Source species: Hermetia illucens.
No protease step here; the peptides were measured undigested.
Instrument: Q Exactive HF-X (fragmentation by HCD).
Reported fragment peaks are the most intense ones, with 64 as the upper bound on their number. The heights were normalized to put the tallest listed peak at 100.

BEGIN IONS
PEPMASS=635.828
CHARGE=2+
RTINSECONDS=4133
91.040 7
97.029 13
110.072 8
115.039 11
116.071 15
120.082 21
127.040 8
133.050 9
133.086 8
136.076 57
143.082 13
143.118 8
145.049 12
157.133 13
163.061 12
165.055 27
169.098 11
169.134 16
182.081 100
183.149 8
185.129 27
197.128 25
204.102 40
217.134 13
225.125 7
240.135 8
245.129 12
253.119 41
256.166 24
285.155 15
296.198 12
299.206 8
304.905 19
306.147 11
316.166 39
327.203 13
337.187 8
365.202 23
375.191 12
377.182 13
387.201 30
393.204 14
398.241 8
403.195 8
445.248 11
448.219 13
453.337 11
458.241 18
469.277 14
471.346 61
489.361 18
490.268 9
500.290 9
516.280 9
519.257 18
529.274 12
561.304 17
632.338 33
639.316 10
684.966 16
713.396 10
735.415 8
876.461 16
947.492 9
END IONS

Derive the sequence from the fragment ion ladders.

The precursor's neutral mass is 1269.641 Da, given m/z 635.828 and charge 2+.

The y series is read from the C-terminus and starts from water plus a proton (19.018):
y1 182.081: +163.063 = Y
y2 253.119: +71.038 = A
y ion 639.316: +386.197 = residues not identified by this step
Subtracting the last y ion from MH+: 631.33 = residues not identified by this step

The b series is read from the N-terminus and starts from a proton (1.007):
b2 185.129: +184.122 = a gap consistent with A + L/I
b3 256.166: +71.037 = A
b4 327.203: +71.037 = A
b5 490.268: +163.065 = Y
b6 561.304: +71.036 = A
b7 632.338: +71.034 = A
b9 876.461: +244.123 = a gap consistent with F + P, or L/I + M
b10 947.492: +71.031 = A
MH+ - H2O - last b ion: 305.15 = residues not identified by this step

The complement of y 253.119 lies 71.04 from b 947.492: A

Reading, N- to C-terminus: [184.122 Da]AAYAA[244.123 Da]AAAY (unresolved stretches are given as masses).

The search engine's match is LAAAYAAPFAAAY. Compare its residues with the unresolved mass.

LA weighs 184.121, for the gap of 184.122.
PF weighs 244.121, for the gap of 244.123.
Peptide mass: 1269.639 Da (calculated).

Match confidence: 99%
Labelled peaks: 182.081 = y1 | 253.119 = y2 | 639.316 = y6 | 185.129 = b2 | 256.166 = b3 | 327.203 = b4 | 490.268 = b5 | 561.304 = b6 | 632.338 = b7 | 876.461 = b9 | 947.492 = b10 | 306.147 = y3-H2O | 377.182 = y4-H2O | 157.133 = a2 | 299.206 = a4 | 240.135 = int. AAP | 316.166 = int. APF | 387.201 = int. AAPF | 458.241 = int. PFAAA | 120.082 = imm. F | 136.076 = imm. Y